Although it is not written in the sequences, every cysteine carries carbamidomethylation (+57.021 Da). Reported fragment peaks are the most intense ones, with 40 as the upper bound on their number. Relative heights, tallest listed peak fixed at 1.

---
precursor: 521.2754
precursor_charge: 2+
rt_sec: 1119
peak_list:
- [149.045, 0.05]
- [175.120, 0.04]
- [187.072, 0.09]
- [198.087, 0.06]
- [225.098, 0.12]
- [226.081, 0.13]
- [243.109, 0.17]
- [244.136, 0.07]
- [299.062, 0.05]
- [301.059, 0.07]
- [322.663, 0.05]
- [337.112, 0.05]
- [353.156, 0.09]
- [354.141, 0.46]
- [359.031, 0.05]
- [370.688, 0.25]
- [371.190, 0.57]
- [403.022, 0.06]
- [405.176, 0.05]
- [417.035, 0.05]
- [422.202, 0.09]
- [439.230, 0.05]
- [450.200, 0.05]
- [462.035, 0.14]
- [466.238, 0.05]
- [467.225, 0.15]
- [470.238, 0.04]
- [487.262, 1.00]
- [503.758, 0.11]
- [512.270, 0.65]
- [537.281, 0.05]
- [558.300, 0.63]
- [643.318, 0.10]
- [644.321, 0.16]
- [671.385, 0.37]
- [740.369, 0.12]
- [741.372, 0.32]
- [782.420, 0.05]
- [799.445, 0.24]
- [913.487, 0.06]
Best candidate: QNQLAPASGR
Match confidence: 0.99
Mods: none
Monoisotopic mass: 1040.5363 Da
Intensity explained: 63%
Neutral mass: 1040.536 Da
Stretches of unproven order: P6-G9
Interpreted peaks:
175.120: y1
225.098: b2-H2O
226.081: b2-NH3
243.109: b2
244.136: y5++
353.156: b3-H2O
354.141: b3-NH3
466.238: b4-H2O
467.225: b4-NH3
470.238: y5-NH3
487.262: y5
512.270: prec-H2O++
537.281: b5-H2O
558.300: y6
671.385: y7
782.420: y8-NH3
799.445: y8
913.487: y9

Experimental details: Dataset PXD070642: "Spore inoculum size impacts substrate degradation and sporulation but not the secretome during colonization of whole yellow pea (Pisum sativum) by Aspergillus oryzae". Species listed for the study: Lathyrus oleraceus and Aspergillus oryzae RIB40. Recorded for this sample: material: aqueous extract of colonized pea; time: 7 days; medium: whole yellow pea (solid-state fermentation). Protease for the digest: trypsin. The experiment used Orbitrap Exploris 480 as its mass spectrometer.